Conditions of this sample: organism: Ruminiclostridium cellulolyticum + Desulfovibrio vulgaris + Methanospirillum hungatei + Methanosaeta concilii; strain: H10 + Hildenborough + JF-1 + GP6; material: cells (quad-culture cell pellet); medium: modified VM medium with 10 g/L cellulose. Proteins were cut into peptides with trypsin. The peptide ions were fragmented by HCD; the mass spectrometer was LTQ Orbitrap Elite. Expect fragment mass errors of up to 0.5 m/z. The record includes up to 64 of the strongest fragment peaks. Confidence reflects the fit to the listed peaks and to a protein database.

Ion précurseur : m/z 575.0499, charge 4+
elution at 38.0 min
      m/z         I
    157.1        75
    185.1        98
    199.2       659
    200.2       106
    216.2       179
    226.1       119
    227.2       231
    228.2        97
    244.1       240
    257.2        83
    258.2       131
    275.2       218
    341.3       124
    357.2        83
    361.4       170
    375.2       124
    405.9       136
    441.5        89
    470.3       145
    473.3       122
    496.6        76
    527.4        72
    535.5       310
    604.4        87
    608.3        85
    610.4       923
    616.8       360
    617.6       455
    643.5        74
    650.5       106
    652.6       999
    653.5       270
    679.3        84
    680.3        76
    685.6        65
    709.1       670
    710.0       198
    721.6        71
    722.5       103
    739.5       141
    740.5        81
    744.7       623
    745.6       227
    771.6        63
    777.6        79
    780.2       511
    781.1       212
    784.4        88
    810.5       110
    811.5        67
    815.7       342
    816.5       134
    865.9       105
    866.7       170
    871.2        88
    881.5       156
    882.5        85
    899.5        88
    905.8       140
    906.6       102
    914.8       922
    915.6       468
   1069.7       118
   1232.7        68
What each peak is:
- y2, 275.2
- y4, 527.4
- y6, 784.4
- y7, 899.5
- y9, 1069.7
- y9²⁺, 535.5
- y10, 1232.7
- y10²⁺, 616.8
- y11²⁺, 652.6
- y12²⁺, 709.1
- y12³⁺, 473.3
- y13²⁺, 744.7
- y13³⁺, 496.6
- y14²⁺, 780.2
- y15²⁺, 815.7
- y16²⁺, 865.9
- y17²⁺, 914.8
- y17³⁺, 610.4
- b2, 227.2
- b3, 341.3
- b4, 470.3
- b7, 739.5
- b8, 810.5
- b9, 881.5
- y2-H2O, 257.2
- y2-NH3, 258.2
- a2, 199.2
- b7 13C, 740.5
- b8 13C, 811.5
- b9 13C, 882.5
Possible identities:
1. IINEPTAAALAYGLDKEHDQK, probability 99%
PTMs: none; Elemental formula: C101H161N27O34; Share of listed intensity explained: 64%; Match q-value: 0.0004; Protein match: Chaperone protein DnaK (dnaK, B8I305); Residues: 144-164; Measured neutral mass: 2296.170 Da; Residues whose order the peaks leave open: G13-L14, K16-E17, H18-D19, Q20-K21